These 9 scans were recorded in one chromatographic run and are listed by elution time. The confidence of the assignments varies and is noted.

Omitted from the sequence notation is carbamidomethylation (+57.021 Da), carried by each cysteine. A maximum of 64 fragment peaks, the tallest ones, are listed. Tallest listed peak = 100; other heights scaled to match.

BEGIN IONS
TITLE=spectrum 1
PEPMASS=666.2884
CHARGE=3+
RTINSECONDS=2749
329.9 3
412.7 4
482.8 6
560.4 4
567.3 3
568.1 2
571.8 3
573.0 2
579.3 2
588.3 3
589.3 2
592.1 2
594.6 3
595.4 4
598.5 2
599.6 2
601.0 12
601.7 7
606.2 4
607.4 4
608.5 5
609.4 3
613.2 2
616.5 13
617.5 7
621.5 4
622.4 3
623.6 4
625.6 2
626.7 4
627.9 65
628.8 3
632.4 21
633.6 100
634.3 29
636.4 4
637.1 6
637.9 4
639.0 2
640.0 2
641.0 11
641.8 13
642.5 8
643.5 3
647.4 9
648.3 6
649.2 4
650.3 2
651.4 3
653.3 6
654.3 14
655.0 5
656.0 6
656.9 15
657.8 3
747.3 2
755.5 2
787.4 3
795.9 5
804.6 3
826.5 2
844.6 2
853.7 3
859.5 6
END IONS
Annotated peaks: 633.6 is precursor-H3PO4(3+) | 647.4 is y12-H3PO4(2+)
Leading candidate: YKNSLETVGT(+79.97)PDS(+79.97)GRGR, uncertain; else YKNS(+79.97)LETVGTPDS(+79.97)GRGR, outside chance; else YKNS(+79.97)LETVGT(+79.97)PDSGRGR, outside chance; else YKNSLET(+79.97)VGTPDS(+79.97)GRGR, outside chance

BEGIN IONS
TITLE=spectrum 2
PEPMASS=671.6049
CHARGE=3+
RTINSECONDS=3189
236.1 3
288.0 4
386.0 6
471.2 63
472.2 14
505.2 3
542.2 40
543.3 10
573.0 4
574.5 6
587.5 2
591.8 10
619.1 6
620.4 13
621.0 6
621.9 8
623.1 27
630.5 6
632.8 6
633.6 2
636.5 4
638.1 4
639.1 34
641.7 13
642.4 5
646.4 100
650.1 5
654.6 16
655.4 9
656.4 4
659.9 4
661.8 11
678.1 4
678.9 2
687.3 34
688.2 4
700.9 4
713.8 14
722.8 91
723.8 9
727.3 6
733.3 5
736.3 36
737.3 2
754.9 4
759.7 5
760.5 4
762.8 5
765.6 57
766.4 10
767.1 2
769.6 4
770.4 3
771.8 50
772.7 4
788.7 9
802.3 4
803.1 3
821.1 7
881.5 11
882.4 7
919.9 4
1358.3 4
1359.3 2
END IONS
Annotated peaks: 236.1 is y4(2+) | 471.2 is y4 | 472.2 is y4 M+1 | 505.2 is b4 | 542.2 is y5 | 543.3 is y5 M+1 | 630.5 is b11-H3PO4(2+) | 639.1 is precursor-H3PO4(3+) | 655.4 is y6 | 656.4 is y6 M+1 | 687.3 is b12-H3PO4(2+) | 722.8 is b13-H3PO4(2+) | 736.3 is b12(2+) | 754.9 is y13(2+) | 770.4 is y7 | 771.8 is b13(2+) | 919.9 is b16(2+) | 1358.3 is b11 | 1359.3 is b11 M+1
Leading candidate: HS(+79.97)SLPTES(+79.97)DEDIAPAQR, outside chance; else HSS(+79.97)LPTES(+79.97)DEDIAPAQR, outside chance; else HS(+79.97)SLPT(+79.97)ESDEDIAPAQR, outside chance; else HSS(+79.97)LPT(+79.97)ESDEDIAPAQR, outside chance

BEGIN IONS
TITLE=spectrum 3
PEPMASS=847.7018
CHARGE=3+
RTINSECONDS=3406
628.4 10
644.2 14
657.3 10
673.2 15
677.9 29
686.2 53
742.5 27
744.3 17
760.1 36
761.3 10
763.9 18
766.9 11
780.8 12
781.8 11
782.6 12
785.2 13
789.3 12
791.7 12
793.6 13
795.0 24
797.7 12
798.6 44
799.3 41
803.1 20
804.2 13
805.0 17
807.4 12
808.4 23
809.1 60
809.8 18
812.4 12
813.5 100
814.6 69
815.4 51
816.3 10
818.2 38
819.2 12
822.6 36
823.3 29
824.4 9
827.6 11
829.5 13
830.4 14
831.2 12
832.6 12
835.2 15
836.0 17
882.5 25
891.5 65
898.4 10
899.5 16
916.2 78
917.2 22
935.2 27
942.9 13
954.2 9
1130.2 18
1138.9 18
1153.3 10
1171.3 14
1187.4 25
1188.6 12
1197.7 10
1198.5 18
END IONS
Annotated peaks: 628.4 is b12(2+) | 657.3 is b6 | 673.2 is y5 | 677.9 is b13(2+) | 744.3 is b7 | 760.1 is y6 | 763.9 is b15(2+) | 813.5 is b16(2+) | 818.2 is y8-H3PO4 | 819.2 is y8-H3PO4 M+1 | 823.3 is b8-H2O | 824.4 is b8-H2O M+1 | 891.5 is b18(2+) | 899.5 is y17(2+) | 916.2 is y8 | 935.2 is b19(2+) | 942.9 is y18(2+) | 1130.2 is y10 | 1187.4 is y11
Leading candidate: KEEQAASPVAEDVGDVGVSS(+79.97)DDEK, favoured; else KEEQAASPVAEDVGDVGVS(+79.97)SDDEK, outside chance

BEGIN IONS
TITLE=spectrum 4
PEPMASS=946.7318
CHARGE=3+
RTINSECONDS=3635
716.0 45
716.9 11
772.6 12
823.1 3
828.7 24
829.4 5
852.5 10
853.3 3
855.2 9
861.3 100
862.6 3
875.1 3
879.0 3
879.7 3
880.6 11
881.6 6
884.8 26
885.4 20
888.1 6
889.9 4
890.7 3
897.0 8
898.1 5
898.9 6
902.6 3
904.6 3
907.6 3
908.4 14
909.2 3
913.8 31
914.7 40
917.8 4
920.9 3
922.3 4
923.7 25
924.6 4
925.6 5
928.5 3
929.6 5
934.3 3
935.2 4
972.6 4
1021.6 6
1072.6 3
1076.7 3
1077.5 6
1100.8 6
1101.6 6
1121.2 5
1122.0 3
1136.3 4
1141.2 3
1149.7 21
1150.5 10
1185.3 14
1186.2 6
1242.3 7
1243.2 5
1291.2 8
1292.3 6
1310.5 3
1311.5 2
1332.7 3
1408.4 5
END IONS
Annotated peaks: 716.0 is y12(2+) | 772.6 is y13(2+) | 855.2 is y23-H2O(3+) | 861.3 is y23(3+) | 880.6 is y15(2+) | 884.8 is y24(3+) | 913.8 is precursor-H3PO4(3+) | 1149.7 is y20(2+) | 1185.3 is y21(2+) | 1291.2 is y23(2+) | 1310.5 is b14-H3PO4 | 1311.5 is b14-H3PO4 M+1 | 1408.4 is b14
Leading candidate: ADAPDAGAQS(+79.97)DSELPSYHQNDVSLDR, favoured; else ADAPDAGAQSDS(+79.97)ELPSYHQNDVSLDR, outside chance

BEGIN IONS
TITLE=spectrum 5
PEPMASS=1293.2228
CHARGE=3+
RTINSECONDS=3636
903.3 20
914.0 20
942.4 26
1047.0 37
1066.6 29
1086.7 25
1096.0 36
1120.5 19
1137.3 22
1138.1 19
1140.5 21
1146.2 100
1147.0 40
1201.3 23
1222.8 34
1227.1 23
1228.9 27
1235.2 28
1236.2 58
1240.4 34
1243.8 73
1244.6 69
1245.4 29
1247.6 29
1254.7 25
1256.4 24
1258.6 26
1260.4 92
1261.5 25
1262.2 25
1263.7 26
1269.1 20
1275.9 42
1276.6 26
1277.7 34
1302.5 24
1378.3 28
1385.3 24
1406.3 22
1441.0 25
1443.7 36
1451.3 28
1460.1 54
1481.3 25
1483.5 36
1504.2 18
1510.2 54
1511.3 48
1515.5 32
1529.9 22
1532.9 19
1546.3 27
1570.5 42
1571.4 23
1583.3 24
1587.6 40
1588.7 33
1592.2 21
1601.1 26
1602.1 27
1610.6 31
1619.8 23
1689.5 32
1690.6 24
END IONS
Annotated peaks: 903.3 is y17(2+) | 942.4 is b11-H2O | 1047.0 is y20(2+) | 1146.2 is y22(2+) | 1260.4 is precursor-H3PO4(3+) | 1460.1 is y29(2+) | 1510.2 is y30(2+) | 1587.6 is b18 | 1588.7 is b18 M+1
Leading candidate: SATPATDGSATPATDGSVTPATDGSIT(+79.97)PATDGSVT(+79.97)PATDR, outside chance; else SATPATDGSATPATDGSVT(+79.97)PATDGSITPATDGSVT(+79.97)PATDR, outside chance; else SATPATDGSATPATDGSVTPATDGS(+79.97)ITPATDGSVT(+79.97)PATDR, outside chance

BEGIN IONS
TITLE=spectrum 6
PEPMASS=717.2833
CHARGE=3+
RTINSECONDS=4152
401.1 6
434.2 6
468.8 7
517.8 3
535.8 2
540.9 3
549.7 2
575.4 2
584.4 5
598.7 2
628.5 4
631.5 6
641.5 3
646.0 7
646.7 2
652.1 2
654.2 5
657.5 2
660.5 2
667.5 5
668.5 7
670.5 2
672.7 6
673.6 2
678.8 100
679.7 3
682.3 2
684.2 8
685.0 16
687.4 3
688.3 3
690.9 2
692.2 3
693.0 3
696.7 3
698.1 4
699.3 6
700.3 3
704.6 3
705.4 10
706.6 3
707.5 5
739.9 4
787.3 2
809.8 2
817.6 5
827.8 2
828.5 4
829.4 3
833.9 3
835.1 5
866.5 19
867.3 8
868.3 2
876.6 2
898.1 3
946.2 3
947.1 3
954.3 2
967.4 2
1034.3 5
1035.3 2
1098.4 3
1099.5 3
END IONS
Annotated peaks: 401.1 is b3-H2O | 654.2 is b5-H2O | 685.0 is precursor-H3PO4(3+) | 866.5 is y14(2+) | 1034.3 is y8 | 1035.3 is y8 M+1
Leading candidate: EECPRPM(+15.99)SIS(+79.97)PPDFS(+79.97)PK, probable; else EECPRPM(+15.99)S(+79.97)ISPPDFS(+79.97)PK, outside chance

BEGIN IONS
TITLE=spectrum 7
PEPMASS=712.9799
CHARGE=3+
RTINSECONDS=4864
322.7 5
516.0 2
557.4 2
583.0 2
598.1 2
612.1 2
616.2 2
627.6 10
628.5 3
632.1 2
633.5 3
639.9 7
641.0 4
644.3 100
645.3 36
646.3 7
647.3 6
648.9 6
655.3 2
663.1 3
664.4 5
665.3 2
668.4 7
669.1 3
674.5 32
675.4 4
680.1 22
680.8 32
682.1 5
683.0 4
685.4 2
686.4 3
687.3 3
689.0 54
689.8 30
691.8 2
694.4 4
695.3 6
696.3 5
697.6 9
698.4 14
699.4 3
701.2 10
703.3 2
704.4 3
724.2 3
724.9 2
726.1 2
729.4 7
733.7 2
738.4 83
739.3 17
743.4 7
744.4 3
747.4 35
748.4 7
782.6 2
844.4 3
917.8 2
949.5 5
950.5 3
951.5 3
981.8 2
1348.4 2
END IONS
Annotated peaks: 598.1 is b11-H3PO4(2+) | 644.3 is y5 | 645.3 is y5 M+1 | 648.9 is b12-H3PO4(2+) | 663.1 is b5 | 680.8 is precursor-H3PO4(3+) | 689.0 is b12-H2O(2+) | 694.4 is y12(2+) | 697.6 is b12(2+) | 743.4 is y6 | 744.4 is y6 M+1 | 747.4 is b13(2+) | 844.4 is y7
Leading candidate: KS(+79.97)S(+79.97)TVSEDVEATVPMLQR, outside chance; else KS(+79.97)ST(+79.97)VSEDVEATVPMLQR, outside chance; else KSS(+79.97)T(+79.97)VSEDVEATVPMLQR, outside chance; else KSS(+79.97)TVS(+79.97)EDVEATVPMLQR, outside chance

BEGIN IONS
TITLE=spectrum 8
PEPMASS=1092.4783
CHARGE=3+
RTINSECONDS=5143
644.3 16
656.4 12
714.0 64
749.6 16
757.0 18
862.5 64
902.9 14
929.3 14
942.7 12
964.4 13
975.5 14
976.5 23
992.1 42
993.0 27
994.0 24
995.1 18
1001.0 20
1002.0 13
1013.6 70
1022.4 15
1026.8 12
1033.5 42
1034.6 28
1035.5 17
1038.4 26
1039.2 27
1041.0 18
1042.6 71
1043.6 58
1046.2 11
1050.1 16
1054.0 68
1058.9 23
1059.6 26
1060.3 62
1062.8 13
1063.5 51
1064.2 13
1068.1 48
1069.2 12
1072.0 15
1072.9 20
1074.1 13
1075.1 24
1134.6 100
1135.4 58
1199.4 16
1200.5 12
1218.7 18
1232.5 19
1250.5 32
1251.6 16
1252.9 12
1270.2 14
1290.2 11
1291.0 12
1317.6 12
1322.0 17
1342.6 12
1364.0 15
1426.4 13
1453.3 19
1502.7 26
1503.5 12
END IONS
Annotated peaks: 644.3 is y6 | 1013.6 is y20(2+) | 1060.3 is precursor-H3PO4(3+) | 1218.7 is y24(2+) | 1250.5 is b12 | 1251.6 is b12 M+1 | 1291.0 is y26(2+) | 1342.6 is y14-H3PO4 | 1364.0 is y27(2+) | 1453.3 is b29(2+)
Leading candidate: SGAWFFGSGPQQPSQDGTLS(+79.97)DTATGAGSEVPR, outside chance; else SGAWFFGSGPQQPS(+79.97)QDGTLSDTATGAGSEVPR, outside chance; else SGAWFFGSGPQQPSQDGT(+79.97)LSDTATGAGSEVPR, outside chance; else SGAWFFGSGPQQPSQDGTLSDTAT(+79.97)GAGSEVPR, outside chance

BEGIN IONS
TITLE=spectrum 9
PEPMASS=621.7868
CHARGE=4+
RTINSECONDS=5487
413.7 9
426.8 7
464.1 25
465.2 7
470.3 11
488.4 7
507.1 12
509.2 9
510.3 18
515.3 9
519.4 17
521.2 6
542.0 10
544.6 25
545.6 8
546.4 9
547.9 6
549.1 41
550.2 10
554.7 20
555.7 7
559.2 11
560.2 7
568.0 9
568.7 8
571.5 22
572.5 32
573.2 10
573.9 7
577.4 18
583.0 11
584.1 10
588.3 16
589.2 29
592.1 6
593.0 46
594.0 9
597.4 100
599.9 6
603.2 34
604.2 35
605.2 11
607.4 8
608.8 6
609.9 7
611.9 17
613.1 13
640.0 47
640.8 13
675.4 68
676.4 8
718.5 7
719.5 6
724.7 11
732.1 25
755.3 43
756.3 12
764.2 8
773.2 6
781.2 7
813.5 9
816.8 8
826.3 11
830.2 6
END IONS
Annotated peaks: 464.1 is y4 | 465.2 is y4 M+1 | 554.7 is b10-H3PO4(2+) | 597.4 is precursor-H3PO4(4+) | 603.2 is b11-H3PO4(2+) | 604.2 is b10(2+) | 640.0 is y11(2+) | 675.4 is y12(2+) | 732.1 is y13(2+) | 755.3 is y6 | 756.3 is y6 M+1 | 813.5 is y14(2+) | 826.3 is y7
Leading candidate: TFCGT(+79.97)PDYIAPEIIAYQPYGK, favoured; else T(+79.97)FCGTPDYIAPEIIAYQPYGK, outside chance

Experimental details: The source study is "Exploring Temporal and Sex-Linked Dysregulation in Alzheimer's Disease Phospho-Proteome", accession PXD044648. The biological source of the sample is Mus musculus. Hippocampus lysed in 2% SDS with protease/phosphatase inhibitors, FASP digestion with LysC/trypsin, C18 desalting, TiO2 phosphopeptide enrichment; 300 ng injected, randomized; NanoAcquity UPLC with Orbitrap Elite LC-MS/MS. Recorded for this sample: material: hippocampus; time: 9 months of age; extract: TiO2-enriched phosphopeptides. Proteolysis: trypsin. Instrument: LTQ Orbitrap Elite; fragmentation: CID. MS2 resolution: low (0.5 m/z tolerance).